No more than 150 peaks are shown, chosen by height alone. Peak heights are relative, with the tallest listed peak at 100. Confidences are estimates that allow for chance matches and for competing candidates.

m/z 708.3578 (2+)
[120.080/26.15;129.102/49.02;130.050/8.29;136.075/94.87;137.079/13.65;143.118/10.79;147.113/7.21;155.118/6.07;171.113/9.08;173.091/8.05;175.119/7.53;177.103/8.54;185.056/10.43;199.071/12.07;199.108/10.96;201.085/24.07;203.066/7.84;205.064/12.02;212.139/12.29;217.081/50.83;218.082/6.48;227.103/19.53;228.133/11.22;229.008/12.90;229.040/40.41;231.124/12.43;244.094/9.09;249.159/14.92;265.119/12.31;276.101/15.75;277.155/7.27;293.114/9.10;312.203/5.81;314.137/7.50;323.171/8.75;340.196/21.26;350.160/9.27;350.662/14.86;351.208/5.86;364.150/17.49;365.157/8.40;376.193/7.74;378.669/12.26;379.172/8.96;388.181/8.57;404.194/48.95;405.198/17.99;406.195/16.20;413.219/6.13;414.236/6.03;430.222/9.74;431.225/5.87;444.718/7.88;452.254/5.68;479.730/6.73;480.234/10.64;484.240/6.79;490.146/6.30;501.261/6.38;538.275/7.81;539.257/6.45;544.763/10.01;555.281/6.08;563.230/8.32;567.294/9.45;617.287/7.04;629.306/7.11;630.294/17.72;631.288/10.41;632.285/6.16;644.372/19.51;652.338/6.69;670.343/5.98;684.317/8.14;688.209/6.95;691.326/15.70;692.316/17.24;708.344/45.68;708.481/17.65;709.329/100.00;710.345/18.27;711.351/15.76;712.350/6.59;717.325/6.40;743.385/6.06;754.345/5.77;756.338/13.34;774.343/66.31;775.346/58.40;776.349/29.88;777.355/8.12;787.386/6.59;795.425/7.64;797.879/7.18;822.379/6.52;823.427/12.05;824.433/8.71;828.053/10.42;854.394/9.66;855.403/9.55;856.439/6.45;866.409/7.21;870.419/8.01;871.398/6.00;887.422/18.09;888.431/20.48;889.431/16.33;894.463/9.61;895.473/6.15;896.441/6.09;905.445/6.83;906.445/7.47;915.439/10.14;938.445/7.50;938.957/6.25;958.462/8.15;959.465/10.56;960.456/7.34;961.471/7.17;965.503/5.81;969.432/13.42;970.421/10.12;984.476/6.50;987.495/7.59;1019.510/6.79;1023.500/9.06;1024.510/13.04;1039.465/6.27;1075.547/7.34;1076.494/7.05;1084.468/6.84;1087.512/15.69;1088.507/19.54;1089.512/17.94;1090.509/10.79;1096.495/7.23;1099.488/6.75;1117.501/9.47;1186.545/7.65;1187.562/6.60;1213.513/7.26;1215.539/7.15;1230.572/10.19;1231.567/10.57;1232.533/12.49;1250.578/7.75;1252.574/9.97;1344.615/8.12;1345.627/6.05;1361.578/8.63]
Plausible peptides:
1. KAAGQGDMRQEPK - 55%
Peak annotations: y1 147.113, y4 501.261, y8 960.456, y9 1088.507, y9^2 544.763, b9 915.439, y1-H2O 129.102, y4-NH3 484.240, b12-NH3 1252.574, y9 iso1 1089.512, y9 iso2 1090.509
Probable co-eluting peptide: KM[Oxidation]GAPESGLAEYLFDKHTLGDSDNES, 4+, precursor 707.57. Ions: b4 404.194, b6 630.294, b7 717.325, b8 774.343, b9 887.422, b10 958.462, b11 1087.512, b12 1250.578

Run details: The biological source of the sample is Homo sapiens. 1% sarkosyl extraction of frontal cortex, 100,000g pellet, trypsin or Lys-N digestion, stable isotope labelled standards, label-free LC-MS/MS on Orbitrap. Experimental condition: material: frontal cortex; clinical group: Alzheimer's disease. Protein cleavage by trypsin. Instrument and fragmentation method: Orbitrap Eclipse, HCD.